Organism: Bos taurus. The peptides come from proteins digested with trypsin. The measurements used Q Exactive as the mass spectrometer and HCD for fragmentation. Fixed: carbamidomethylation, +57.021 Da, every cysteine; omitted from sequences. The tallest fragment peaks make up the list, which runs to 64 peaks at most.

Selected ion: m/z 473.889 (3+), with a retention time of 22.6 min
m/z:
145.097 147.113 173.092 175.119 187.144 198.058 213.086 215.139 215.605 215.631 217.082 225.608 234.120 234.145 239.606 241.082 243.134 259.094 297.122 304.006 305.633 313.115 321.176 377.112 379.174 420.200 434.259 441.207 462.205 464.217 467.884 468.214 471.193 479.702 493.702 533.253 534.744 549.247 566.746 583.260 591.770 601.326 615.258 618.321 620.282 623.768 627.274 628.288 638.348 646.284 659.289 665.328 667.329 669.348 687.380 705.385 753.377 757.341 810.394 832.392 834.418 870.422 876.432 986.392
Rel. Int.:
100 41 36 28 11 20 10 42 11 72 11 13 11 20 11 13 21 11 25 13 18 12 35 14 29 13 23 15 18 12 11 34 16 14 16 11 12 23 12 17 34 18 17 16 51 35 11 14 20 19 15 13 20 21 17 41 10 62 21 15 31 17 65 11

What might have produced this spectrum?
KNDHDGDGFISSK
Assignment confidence: 99%
Alternatives: none in contention

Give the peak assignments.
147.113,y1
234.145,y2
239.606,b4-NH3^2
297.122,b5-NH3^2
305.633,b5^2
321.176,y3
434.259,y4
467.884,precursor-H2O^3
468.214,precursor-NH3^3
493.702,b9^2
638.348,y6
646.284,y12^2
753.377,y7
810.394,y8
986.392,b9
Probable co-eluting peptide: TANDM[Oxidation]IHAENMR, 3+, precursor 473.54. Ions: b2 173.092, y1 175.119, y3 420.200, y4 549.247, y5 620.282, y6 757.341, y7 870.422